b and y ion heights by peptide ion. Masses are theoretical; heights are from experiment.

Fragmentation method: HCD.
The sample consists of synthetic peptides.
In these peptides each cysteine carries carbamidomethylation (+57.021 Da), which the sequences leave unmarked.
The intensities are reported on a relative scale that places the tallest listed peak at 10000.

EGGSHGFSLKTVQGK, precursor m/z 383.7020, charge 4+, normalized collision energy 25
  147.113 → 637 (y1+)
  187.071 → 143 (b2+)
  204.134 → 1364 (y2+)
  216.134 → 122 (y4++)
  258.501 → 51 (y7+++)
  263.106 → 100 (b6++)
  266.658 → 372 (y5++)
  287.512 → 167 (y8+++)
  330.706 → 1127 (y6++)
  332.193 → 1404 (y3+)
  336.534 → 48 (y9+++)
  387.248 → 840 (y7++)
  401.228 → 1812 (y11+++)
  430.238 → 1853 (y12+++)
  430.764 → 2461 (y8++)
  431.261 → 2551 (y4+)
  449.246 → 6460 (y13+++)
  468.253 → 10000 (y14+++)
  504.298 → 414 (y9++)
  525.205 → 87 (b6+)
  532.309 → 4185 (y5+)
  532.809 → 1929 (y10++)
  600.804 → 178 (b12++)
  601.338 → 572 (y11++)
  644.854 → 164 (y12++)
  660.404 → 1254 (y6+)
  773.488 → 102 (y7+)
  860.520 → 143 (y8+)

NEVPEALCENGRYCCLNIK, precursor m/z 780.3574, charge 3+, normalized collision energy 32
  147.113 → 1898 (y1+)
  244.093 → 2009 (b2+)
  260.197 → 1284 (y2+)
  343.161 → 2520 (b3+)
  374.240 → 1193 (y3+)
  592.289 → 414 (y9++)
  649.311 → 672 (y10++)
  713.832 → 595 (y11++)
  793.847 → 3083 (y12++)
  807.385 → 400 (y6+)
  850.389 → 2664 (y13++)
  885.908 → 4114 (y14++)
  950.429 → 2404 (y15++)
  998.956 → 10000 (y16++)
  1586.687 → 512 (y12+)

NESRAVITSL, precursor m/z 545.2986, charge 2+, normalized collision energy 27
  132.102 → 2327 (y1+)
  219.134 → 8267 (y2+)
  244.093 → 1000 (b2+)
  320.182 → 2808 (y3+)
  329.169 → 792 (b6++)
  331.125 → 72 (b3+)
  385.711 → 939 (b7++)
  433.266 → 513 (y4+)
  436.235 → 1611 (b8++)
  479.751 → 419 (b9++)
  487.226 → 272 (b4+)
  558.263 → 439 (b5+)
  657.331 → 4739 (b6+)
  759.472 → 230 (y7+)
  770.416 → 10000 (b7+)
  846.504 → 1832 (y8+)
  871.463 → 7769 (b8+)
  958.495 → 2695 (b9+)
  975.547 → 120 (y9+)

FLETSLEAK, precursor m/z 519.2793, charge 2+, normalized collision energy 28
  147.113 → 1248 (y1+)
  218.150 → 936 (y2+)
  261.160 → 4702 (b2+)
  347.193 → 419 (y3+)
  390.202 → 656 (b3+)
  445.745 → 401 (y8++)
  460.277 → 357 (y4+)
  491.250 → 448 (b4+)
  547.309 → 1055 (y5+)
  648.356 → 3818 (y6+)
  777.399 → 10000 (y7+)
  890.483 → 1840 (y8+)